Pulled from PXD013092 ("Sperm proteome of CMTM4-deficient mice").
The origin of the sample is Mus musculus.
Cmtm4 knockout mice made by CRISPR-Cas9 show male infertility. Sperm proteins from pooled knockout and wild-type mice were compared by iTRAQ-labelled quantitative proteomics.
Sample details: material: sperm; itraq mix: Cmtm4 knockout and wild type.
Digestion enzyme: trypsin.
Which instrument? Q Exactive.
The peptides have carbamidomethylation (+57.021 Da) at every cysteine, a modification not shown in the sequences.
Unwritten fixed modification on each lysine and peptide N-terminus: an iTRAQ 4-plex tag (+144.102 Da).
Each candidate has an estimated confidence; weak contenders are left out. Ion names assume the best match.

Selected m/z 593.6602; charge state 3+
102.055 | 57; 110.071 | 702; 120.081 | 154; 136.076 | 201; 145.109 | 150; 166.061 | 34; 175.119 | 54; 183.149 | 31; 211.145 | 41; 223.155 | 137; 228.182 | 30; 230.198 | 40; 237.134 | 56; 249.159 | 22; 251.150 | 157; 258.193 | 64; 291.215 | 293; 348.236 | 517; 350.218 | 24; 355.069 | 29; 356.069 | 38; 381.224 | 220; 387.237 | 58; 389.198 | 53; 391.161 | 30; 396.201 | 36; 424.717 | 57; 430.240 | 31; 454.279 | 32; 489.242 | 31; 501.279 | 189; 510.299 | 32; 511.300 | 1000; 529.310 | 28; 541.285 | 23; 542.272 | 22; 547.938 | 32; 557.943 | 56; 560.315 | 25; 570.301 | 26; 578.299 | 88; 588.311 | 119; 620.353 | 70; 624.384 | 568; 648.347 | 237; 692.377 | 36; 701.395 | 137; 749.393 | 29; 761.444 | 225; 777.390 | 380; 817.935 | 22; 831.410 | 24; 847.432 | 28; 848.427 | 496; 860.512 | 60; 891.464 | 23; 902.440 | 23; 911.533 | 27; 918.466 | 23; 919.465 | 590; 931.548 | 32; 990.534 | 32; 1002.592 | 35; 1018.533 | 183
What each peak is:
291.215: y1 +K
348.236: y2 +G
511.300: y3 +Y
624.384: y4 +L
761.444: y5 +H
381.224: y5²⁺
860.512: y6 +V
931.548: y7 +A
1002.592: y8 +A
258.193: b1 +L
387.237: b2 +E
501.279: b3 +N
648.347: b4 +F
777.390: b5 +E
848.427: b6 +A
919.465: b7 +A
1018.533: b8 +V
578.299: b9²⁺ +H
902.440: b7-NH3
230.198: a1
620.353: a4
749.393: a5
891.464: a7
990.534: a8
223.155: int HL-CO
237.134: int VH
251.150: int HL
350.218: int VHL
391.161: int ENF
102.055: Imm-E
110.071: Imm-H
120.081: Imm-F
136.076: Imm-Y
145.109: intact tag
Rank 1: LENFEAAVHLYGK
Posterior probability: 0.99
Monoisotopic mass: 1777.9607 Da
Precursor error: -1.1 ppm
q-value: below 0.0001
Source protein: Small glutamine-rich tetratricopeptide repeat-containing protein alpha (Sgta, Q8BJU0)
Residues: 105-117
Neutral mass: 1777.959 Da